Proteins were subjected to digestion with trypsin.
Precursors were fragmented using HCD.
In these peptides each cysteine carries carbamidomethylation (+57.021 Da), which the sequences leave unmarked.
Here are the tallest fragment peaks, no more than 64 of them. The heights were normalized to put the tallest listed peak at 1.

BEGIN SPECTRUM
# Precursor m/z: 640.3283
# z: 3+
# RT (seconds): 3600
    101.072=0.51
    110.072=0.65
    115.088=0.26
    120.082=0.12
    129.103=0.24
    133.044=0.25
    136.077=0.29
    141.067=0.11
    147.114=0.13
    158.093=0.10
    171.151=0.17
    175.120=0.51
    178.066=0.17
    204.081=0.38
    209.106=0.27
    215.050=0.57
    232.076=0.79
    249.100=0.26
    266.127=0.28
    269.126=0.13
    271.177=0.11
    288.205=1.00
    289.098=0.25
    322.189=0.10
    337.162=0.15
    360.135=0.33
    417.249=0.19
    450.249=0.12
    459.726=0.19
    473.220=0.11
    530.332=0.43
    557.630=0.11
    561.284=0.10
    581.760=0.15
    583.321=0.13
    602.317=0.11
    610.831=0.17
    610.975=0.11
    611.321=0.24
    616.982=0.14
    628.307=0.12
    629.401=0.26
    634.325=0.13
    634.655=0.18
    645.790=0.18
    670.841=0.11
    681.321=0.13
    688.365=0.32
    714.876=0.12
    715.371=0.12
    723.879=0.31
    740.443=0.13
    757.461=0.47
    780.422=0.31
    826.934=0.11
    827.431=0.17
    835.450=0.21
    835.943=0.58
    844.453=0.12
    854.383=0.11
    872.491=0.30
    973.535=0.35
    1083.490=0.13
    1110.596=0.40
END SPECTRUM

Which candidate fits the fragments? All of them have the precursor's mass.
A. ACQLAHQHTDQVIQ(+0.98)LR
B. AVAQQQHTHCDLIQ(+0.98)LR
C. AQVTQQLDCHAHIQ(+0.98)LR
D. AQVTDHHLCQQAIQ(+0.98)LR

Which one? A, ACQLAHQHTDQVIQ(+0.98)LR. Matching the b and y ions to the spectrum gives 19 for A, 4 for B, 4 for C and 5 for D.

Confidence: 0.99
Assigned peaks:
175.12  y1
288.21  y2
417.25  y3
530.33  y4
629.40  y5
757.46  y6
872.49  y7
973.54  y8
1110.60  y9
688.37  y11^2
723.88  y12^2
780.42  y13^2
844.45  y14^2
232.08  b2
360.14  b3
473.22  b4
681.32  b6
581.76  b10^2
645.79  b11^2
158.09  y1-17
271.18  y2-17
610.83  y10-18^2
611.32  y10-17^2
714.88  y12-18^2
715.37  y12-17^2
835.45  y14-18^2
835.94  y14-17^2
204.08  a2
634.33  precursor-18^3
634.66  precursor-17^3
209.11  int AH
266.13  int HQ
289.10  int CQ
322.19  int LAH
337.16  int AHQ
450.25  int QLAH
101.07  imm(Q)
110.07  imm(H)
133.04  imm(C(cam))